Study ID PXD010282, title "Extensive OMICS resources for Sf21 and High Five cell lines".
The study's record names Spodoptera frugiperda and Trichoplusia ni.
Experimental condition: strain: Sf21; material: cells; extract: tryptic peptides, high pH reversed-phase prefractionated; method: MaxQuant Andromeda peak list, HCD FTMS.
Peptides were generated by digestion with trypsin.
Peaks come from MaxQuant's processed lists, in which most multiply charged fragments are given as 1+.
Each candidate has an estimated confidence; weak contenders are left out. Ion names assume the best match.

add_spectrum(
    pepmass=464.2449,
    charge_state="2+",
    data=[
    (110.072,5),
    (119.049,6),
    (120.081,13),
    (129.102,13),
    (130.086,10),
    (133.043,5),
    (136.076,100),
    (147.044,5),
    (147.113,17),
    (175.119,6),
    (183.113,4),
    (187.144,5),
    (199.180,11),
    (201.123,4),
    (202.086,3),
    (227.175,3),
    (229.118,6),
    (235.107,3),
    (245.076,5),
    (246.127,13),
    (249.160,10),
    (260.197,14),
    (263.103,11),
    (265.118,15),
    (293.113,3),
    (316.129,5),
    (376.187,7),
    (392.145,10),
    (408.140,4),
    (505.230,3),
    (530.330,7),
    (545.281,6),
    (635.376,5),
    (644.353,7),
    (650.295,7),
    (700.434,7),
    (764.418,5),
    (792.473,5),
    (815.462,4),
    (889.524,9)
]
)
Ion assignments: 120.081 = Imm-F, 129.102 = y1-H2O, 130.086 = y1-NH3, 136.076 = Imm-Y, 147.113 = y1, 199.180 = internal-II-CO, 227.175 = internal-II, 235.107 = internal-DF-CO, 245.076 = internal-ED, 260.197 = y2, 263.103 = internal-DF, 265.118 = a2, 293.113 = b2, 376.187 = internal-DFI, 392.145 = internal-EDF, 408.140 = b3, 505.230 = internal-EDFI, 635.376 = y5, 764.418 = y6
Putative peptide: YEDFIIK, probability 98%
PTMs: none; Matched intensity: 66%; Bonds covered: 5 of 6; Measured neutral mass: 926.475 Da